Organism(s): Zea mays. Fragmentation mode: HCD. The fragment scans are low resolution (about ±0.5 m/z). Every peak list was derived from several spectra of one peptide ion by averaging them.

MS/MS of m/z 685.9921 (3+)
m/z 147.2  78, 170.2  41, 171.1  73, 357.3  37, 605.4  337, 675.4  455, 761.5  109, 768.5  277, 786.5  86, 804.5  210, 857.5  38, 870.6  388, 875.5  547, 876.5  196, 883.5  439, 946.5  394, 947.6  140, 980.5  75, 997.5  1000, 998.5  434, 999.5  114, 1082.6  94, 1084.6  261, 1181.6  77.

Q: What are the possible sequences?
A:
1) RVEGYYDNLAAEGELDNK, probability 0.99

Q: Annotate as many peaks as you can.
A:
| m/z | ion |
|---|---|
| 147.2 | y1 |
| 675.4 | y6 |
| 804.5 | y7 |
| 875.5 | y8 |
| 946.5 | y9 |
| 605.4 | b5 |
| 768.5 | b6 |
| 883.5 | b7 |
| 997.5 | b8 |
| 1181.6 | b10 |
| 786.5 | y7-18 |
| 857.5 | y8-18 |
| 980.5 | b8-17 |
| 357.3 | a3 |
| 1082.6 | a9 |
| 876.5 | y8 13C |
| 947.6 | y9 13C |
| 998.5 | b8 13C |

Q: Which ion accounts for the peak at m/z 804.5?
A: The peak at m/z 804.5 is assigned to y7, which represents the last 7 residues (EGELDNK), charge 1+.

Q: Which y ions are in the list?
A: y1, y6, y7, y8 and y9.